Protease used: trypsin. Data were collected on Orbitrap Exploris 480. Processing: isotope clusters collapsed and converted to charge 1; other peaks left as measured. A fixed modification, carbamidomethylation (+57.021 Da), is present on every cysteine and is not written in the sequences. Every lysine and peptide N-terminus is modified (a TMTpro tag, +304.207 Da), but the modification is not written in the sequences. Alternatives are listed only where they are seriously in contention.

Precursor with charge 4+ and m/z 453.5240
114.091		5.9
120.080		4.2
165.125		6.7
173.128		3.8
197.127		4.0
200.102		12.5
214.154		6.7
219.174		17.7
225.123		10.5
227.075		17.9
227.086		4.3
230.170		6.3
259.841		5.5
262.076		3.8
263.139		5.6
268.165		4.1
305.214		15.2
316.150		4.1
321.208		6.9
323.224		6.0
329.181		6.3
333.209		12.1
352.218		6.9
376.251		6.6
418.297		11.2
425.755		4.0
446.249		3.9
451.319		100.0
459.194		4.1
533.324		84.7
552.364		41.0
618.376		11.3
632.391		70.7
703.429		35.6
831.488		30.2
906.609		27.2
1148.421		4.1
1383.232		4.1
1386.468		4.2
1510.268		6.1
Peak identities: 451.319 = y1 | 552.364 = y2 | 418.297 = b1 | 533.324 = b2 | 632.391 = b3 | 703.429 = b4 | 831.488 = b5 | 200.102 = int AQ | 316.150 = int LSD | 329.181 = int QLS | 305.214 = cleaved tag
Possible peptides:
  LDVAQLSDITK	tentative, 50%
  LDVAQISDITK	tentative, 50%
The sequence fits with Ile and with Leu.